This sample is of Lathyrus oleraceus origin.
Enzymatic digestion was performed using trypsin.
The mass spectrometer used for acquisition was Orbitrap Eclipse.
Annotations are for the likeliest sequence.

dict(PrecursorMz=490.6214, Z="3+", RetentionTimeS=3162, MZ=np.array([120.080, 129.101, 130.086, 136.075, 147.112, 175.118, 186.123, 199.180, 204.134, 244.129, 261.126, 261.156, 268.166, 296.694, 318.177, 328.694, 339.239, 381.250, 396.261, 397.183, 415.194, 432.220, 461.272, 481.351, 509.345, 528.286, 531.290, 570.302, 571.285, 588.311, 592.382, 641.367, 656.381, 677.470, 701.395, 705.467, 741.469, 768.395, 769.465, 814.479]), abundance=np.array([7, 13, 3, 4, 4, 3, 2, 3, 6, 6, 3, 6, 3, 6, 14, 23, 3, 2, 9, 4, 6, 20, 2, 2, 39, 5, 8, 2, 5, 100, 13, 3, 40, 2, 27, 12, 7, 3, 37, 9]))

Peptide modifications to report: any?
Yes, the following: oxidation on M6.

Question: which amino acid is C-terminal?
It is lysine (K).

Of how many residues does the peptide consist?
Number of residues: 15.

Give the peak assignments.
129.101 → y1-H2O
130.086 → y1-NH3
147.112 → y1
186.123 → y2-H2O
204.134 → y2
244.129 → y3-NH3
261.126 → int(IM(+15.99))
261.156 → y3
268.166 → int(PAV)
318.177 → y4
328.694 → b6²⁺
381.250 → int(PAVI)
396.261 → b4
415.194 → y5-NH3
432.220 → y5
481.351 → a5
509.345 → b5
528.286 → int(PAVIM(+15.99))
531.290 → y6
571.285 → y7-NH3
588.311 → y7
592.382 → b6-CH4SO
641.367 → int(PAVIM(+15.99)I)
656.381 → b6
701.395 → y8
705.467 → b7-CH4SO
741.469 → a7
769.465 → b7
814.479 → y9

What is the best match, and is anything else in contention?
KPAVIM(+15.99)IIGVNGGGK
ID confidence: 99%
Also possible: none

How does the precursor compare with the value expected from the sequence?
The deviation from the calculated m/z of 490.6218 is -0.8 ppm.

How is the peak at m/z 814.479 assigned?
Peak m/z 814.479 -> y9: the last 9 residues (IIGVNGGGK), charge 1+.